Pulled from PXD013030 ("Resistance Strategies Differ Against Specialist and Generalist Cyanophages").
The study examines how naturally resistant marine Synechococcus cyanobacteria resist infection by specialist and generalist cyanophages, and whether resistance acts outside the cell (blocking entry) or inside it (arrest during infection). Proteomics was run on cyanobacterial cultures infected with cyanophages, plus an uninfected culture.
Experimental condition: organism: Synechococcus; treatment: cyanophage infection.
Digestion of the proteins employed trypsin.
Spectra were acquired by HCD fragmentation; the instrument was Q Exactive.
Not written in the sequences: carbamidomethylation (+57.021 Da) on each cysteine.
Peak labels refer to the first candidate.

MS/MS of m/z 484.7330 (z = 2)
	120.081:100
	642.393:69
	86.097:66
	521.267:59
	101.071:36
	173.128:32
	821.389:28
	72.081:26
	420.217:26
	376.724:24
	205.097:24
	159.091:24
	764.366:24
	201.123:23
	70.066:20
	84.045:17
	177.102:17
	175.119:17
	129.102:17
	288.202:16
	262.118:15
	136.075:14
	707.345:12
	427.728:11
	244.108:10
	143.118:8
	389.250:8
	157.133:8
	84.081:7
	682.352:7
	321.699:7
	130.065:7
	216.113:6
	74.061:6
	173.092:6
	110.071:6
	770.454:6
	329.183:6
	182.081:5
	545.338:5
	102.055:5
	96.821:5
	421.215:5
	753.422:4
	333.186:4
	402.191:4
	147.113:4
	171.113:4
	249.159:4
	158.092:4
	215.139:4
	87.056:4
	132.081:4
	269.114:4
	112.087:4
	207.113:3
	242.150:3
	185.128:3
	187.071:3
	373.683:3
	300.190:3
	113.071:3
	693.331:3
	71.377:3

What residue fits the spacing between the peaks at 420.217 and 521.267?
A gap of 101.050 fits threonine (T), residue mass 101.048.

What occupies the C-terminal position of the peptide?
That is arginine (R).

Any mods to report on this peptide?
No, none.

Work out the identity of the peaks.
74.06 -> immonium T; 112.09 -> immonium R-NH3; 120.08 -> immonium F; 158.09 -> y_1-NH3; 159.09 -> immonium W; 175.12 -> y_1; 177.10 -> a_2; 205.10 -> b_2; 244.11 -> b_3-H2O; 262.12 -> b_3; 333.19 -> y_3; 373.68 -> y_7-H2O++; 402.19 -> y_8-H2O++; 420.22 -> y_4; 521.27 -> y_5; 707.35 -> y_6; 764.37 -> y_7; 821.39 -> y_8

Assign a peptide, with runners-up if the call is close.
FGGWTSASR
Conf.: 99%

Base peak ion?
That's immonium F at m/z 120.081, in other words the immonium ion of phenylalanine.

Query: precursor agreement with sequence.
Using the theoretical m/z of 484.7329, one obtains an error of +0.3 ppm.

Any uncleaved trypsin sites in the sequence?
Zero missed sites.

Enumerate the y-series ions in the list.
y1, y3, y4, y5, y6, y7 and y8.